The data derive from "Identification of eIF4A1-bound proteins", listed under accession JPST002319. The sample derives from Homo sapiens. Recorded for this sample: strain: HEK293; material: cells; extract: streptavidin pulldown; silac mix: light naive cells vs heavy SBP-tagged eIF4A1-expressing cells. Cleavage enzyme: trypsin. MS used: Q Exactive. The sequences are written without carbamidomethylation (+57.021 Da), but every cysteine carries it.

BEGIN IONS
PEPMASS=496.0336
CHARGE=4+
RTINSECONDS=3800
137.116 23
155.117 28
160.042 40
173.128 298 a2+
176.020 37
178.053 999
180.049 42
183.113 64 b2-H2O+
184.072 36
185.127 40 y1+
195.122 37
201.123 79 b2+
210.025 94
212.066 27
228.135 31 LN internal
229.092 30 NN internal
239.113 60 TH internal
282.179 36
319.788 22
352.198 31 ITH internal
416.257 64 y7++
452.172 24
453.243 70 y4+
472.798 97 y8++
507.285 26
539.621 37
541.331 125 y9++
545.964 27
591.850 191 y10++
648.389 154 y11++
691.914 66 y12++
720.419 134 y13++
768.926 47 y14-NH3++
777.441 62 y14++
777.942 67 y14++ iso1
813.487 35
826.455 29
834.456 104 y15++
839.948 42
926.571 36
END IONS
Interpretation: LSLNNGSITHLVIR[Label:13C(6)15N(4)]PNGR[Label:13C(6)15N(4)] - confident
Formula: C72[13C]12H145N21[15N]8O25
Mass error: -4.0 ppm
Backbone bonds with an ion: 12 of 17
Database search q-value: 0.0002
Source protein: Serine/threonine-protein phosphatase PGAM5, mitochondrial (PGAM5, Q96HS1)
Location: 252-269
Species: Homo sapiens